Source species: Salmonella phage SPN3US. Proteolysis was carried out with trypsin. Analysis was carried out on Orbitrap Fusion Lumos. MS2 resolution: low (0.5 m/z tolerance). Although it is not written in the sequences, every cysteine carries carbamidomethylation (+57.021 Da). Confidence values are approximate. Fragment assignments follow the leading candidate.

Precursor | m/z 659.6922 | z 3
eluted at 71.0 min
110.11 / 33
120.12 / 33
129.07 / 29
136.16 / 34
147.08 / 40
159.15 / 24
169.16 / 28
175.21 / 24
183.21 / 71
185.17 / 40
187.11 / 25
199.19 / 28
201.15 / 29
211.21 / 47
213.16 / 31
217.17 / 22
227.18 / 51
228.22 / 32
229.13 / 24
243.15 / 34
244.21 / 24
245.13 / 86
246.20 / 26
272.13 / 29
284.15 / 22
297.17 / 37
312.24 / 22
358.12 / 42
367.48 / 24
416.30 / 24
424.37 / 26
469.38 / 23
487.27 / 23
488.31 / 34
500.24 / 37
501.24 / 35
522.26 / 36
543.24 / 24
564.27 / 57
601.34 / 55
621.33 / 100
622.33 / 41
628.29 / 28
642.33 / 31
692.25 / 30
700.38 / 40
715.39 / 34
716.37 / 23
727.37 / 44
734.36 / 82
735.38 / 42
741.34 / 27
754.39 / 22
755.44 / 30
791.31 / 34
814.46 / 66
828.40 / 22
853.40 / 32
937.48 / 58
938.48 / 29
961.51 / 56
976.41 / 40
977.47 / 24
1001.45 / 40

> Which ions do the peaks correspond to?
175.21 (y1); 564.27 (y6); 692.25 (y7); 791.31 (y8); 1001.45 (y10); 522.26 (b5); 621.33 (b6); 734.36 (b7); 424.37 (b8^2+); 976.41 (b9); 828.40 (b17^2+); 110.11 (H immonium); 735.38 (b7 isotope); 977.47 (b9 isotope)

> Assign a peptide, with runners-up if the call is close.
HEIAAVILEPIVQGAGGM[Oxidation]R
Posterior probability: 99%

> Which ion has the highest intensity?
The identity of the m/z 621.33 peak is b6: the first 6 residues (HEIAAV), charge 1+.

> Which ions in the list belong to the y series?
y1, y6, y7, y8 and y10.

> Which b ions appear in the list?
b5, b6, b7, b8, b9 and b17.